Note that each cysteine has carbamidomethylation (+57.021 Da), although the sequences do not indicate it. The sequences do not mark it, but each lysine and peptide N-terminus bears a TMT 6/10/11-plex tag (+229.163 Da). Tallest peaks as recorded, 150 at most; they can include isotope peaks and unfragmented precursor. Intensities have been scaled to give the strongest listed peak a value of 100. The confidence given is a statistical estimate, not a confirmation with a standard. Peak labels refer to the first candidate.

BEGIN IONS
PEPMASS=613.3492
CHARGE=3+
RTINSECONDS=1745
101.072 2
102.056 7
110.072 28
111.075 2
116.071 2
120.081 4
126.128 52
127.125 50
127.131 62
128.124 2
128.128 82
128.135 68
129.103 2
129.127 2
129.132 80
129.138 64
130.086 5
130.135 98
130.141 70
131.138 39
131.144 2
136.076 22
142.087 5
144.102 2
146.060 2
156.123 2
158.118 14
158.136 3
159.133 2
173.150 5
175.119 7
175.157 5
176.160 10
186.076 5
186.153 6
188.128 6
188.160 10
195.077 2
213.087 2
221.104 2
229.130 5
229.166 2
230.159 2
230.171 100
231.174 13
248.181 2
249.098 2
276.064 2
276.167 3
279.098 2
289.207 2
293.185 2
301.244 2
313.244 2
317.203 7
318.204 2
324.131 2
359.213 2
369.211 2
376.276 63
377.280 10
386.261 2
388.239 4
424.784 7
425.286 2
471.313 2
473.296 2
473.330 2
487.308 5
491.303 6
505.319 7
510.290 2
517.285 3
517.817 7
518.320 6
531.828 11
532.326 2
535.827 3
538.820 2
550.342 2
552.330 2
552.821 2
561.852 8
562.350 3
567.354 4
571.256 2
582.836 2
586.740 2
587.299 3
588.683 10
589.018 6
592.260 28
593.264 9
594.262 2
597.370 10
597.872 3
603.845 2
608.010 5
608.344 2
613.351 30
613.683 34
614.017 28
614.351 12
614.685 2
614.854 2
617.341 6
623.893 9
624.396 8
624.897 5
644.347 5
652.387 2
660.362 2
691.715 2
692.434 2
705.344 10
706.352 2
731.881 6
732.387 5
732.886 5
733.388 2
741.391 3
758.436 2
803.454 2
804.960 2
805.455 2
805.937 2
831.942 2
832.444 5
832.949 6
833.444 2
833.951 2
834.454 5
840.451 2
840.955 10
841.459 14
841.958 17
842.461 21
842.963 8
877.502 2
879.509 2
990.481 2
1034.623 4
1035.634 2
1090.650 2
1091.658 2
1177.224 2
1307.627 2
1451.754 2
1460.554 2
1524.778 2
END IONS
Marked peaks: 376.28 (y1 +K), 491.30 (y2 +D), 424.78 (y3²⁺ +K), 1034.62 (y5 +GE), 517.82 (y5²⁺), 567.35 (y6²⁺ +V), 623.89 (y7²⁺ +L), 317.20 (b1 +S), 592.26 (b3 +CD), 705.34 (b4 +L), 990.48 (b7 +VGE), 731.88 (b9²⁺ +KD), 473.30 (y2-H2O), 289.21 (a1), 613.35 (parent³⁺), 102.06 (imm(E)), 230.17 (tag ion), 126.13 (tag reporter), 127.13 (tag reporter), 127.13 (tag reporter), 128.12 (tag reporter), 128.13 (tag reporter), 128.14 (tag reporter), 129.13 (tag reporter), 129.13 (tag reporter), 129.14 (tag reporter), 130.14 (tag reporter), 130.14 (tag reporter), 131.14 (tag reporter), 131.14 (tag reporter), 231.17 (tag ion iso1), 318.20 (b1 iso1), 377.28 (y1 iso1), 425.29 (y3²⁺ iso1), 518.32 (y5²⁺ iso1), 593.26 (b3 iso1), 594.26 (b3 iso2), 613.68 (parent³⁺ iso1), 614.02 (parent³⁺ iso2), 614.35 (parent³⁺ iso3), 624.40 (y7²⁺ iso1), 624.90 (y7²⁺ iso2), 706.35 (b4 iso1), 732.39 (b9²⁺ iso1), 732.89 (b9²⁺ iso2), 733.39 (b9²⁺ iso3), 1035.63 (y5 iso1)
ID: SCDLVGEKDK
ID confidence: very strong
Molecular formula: C70[13C]12H139N16[15N]3O25S | Monoisotopic mass: 1837.0224 Da | Matched intensity: 72% | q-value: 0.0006 | Organism: Mus musculus | Order not shown by the fragments: C2-D3, G6-E7

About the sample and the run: The sample was obtained from Mus musculus. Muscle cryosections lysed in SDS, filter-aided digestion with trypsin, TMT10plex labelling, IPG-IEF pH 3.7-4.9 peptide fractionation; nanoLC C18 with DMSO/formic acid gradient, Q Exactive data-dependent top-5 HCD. Conditions of this sample: strain: C57BL/6 background; material: tibialis anterior muscle; health: mixed: healthy and Duchenne muscular dystrophy models; time: 80 weeks of age; multiplexed genotypes: wild type, mdx, mdx52 (3 mice each); fraction: IEF fraction 57. enzyme=trypsin. The measurements used Q Exactive as the mass spectrometer and HCD for fragmentation.